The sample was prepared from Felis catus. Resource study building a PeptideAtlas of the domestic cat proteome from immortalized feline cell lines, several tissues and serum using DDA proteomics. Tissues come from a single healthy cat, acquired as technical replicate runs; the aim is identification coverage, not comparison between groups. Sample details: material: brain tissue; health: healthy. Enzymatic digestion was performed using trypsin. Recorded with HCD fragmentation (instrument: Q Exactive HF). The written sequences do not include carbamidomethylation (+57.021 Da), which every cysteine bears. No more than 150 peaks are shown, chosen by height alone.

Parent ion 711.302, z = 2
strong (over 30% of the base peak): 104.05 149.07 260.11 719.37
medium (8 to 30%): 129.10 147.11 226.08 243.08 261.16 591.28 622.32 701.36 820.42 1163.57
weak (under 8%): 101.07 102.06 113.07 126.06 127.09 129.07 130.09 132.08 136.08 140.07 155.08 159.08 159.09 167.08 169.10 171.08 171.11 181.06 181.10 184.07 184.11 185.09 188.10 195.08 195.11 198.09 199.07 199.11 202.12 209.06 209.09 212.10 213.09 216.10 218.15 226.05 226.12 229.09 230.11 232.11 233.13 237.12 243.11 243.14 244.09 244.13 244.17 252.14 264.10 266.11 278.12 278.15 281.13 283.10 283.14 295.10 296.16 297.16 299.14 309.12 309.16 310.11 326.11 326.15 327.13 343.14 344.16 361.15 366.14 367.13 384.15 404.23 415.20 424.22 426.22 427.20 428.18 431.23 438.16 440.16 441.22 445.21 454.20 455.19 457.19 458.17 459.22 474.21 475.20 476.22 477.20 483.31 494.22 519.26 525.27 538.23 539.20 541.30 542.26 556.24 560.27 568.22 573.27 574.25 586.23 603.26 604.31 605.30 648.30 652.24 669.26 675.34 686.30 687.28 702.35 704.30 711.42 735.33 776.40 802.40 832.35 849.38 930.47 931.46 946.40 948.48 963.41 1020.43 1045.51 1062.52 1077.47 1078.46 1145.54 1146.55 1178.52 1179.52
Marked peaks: 147.11 y1 | 218.15 y2 | 404.23 y3 | 519.26 y4 | 648.30 y5 | 735.33 y6 | 849.38 y7 | 963.41 y8 | 1020.43 y9 | 1077.47 y10 | 1178.52 y11 | 244.09 b2 | 687.28 b7 | 129.10 y1-H2O | 130.09 y1-NH3 | 832.35 y7-NH3 | 946.40 y8-NH3 | 226.08 b2-H2O | 327.13 b3-H2O | 384.15 b4-H2O | 669.26 b7-H2O | 102.06 a1 | 216.10 a2 | 159.09 Imm-W | 1179.52 y11 iso1
Candidate: ENTGGNNSEDWAK
Reliability: probable, 90%
Modified residues: none
Molecular formula: C57H84N18O25
Theoretical neutral mass: 1420.5855 Da
Backbone bonds with an ion: 11 of 12
Source protein: Serotransferrin (TF, A0ABI7XZV6)
Measured neutral mass: 1420.589 Da